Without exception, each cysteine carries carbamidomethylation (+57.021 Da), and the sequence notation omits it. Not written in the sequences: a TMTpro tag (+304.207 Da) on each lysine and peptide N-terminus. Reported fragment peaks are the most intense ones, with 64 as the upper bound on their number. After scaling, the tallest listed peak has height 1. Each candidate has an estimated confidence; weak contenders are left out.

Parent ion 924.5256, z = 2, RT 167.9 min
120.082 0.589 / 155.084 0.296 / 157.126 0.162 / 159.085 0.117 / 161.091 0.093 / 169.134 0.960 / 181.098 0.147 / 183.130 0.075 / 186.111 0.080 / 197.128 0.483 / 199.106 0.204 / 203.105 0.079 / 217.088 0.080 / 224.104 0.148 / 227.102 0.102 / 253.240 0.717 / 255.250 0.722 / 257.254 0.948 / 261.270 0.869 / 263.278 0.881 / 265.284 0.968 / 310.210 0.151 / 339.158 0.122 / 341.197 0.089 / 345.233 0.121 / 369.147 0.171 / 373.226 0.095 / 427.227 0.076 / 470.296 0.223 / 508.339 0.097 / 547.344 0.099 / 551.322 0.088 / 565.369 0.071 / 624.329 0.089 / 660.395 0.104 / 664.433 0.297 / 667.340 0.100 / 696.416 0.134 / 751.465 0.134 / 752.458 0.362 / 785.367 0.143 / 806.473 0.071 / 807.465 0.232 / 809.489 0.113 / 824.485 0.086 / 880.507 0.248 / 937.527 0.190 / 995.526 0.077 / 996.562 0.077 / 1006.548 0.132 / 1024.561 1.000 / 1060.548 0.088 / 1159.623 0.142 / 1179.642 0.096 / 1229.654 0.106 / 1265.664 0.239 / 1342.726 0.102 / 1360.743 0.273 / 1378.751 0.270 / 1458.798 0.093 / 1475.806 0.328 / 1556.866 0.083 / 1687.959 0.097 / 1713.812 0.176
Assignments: 1024.561: b7, 120.082: F immonium, 1475.806: b12, 664.433: b3, 1360.743: b11-H2O, 1378.751: b11, 880.507: b5, 1265.664: b10, 470.296: y5, 937.527: b6, 310.210: internal LPV, 751.465: b4, 1006.548: b7-H2O, 1687.959: b14, 161.091: y2, 824.485: y9, 1556.866: b13-H2O, 996.562: a7, 806.473: y9-H2O, 565.369: b2
Ranked matches:
* LFVSEGSPGSLPVLAA (99%)
Mods: only the fixed ones | Monoisotopic mass: 1847.0365 Da | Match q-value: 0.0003 | Protein match: Methionine--tRNA ligase, cytoplasmic (Mars1, G3HW44) | Position in protein: 3-18 | Species: Cricetulus griseus | Order taken from the database: L1-F2, P8-S10, V13-L14

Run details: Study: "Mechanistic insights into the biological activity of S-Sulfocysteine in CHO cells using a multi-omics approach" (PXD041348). Material from Cricetulus griseus was analysed. Experimental condition: run type: fraction series; strain: CHO-K1 GS; material: cells; extract: tryptic peptides, high pH reversed-phase fraction; fraction: fraction 3. The proteins had been digested by trypsin. Spectra were acquired on timsTOF Pro.